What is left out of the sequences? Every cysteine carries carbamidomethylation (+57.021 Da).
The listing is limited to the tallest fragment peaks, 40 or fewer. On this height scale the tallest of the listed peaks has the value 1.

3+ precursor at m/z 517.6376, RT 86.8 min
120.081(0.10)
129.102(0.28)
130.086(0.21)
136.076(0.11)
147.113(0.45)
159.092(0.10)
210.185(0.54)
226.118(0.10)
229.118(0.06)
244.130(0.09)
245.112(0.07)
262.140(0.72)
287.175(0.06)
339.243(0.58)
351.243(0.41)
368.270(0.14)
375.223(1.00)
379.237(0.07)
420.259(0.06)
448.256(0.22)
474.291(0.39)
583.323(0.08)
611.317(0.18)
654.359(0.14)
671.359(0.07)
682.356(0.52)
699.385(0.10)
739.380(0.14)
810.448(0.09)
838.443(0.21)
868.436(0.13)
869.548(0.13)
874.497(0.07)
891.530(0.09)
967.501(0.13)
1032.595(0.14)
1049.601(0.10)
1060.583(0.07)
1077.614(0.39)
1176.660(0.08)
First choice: KLDNLEKVHVEVK
Assignment confidence: 90%
Mods: none; Chemical formula: C69H119N19O21; Theoretical neutral mass: 1549.8828 Da; Mass error: +5.3 ppm; Matched intensity: 28%; Taxon: Sordaria macrospora; Measured neutral mass: 1549.891 Da
Marked peaks:
y1 +K	147.113
y3 +EV	375.223
y4 +V	474.291
y1-H2O	129.102
y1-NH3	130.086
b9-NH3	1060.583

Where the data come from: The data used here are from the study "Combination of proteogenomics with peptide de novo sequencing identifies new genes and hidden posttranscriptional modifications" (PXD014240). Species of origin: Sordaria macrospora. Recorded for this sample: strain: R19027 (wild type); genotype: wild type; genome: PRJNA391581; material: mycelium; time: 7 days; medium: BMM liquid medium; method: trypsin digestion, pH 8. Digestion of the proteins employed trypsin.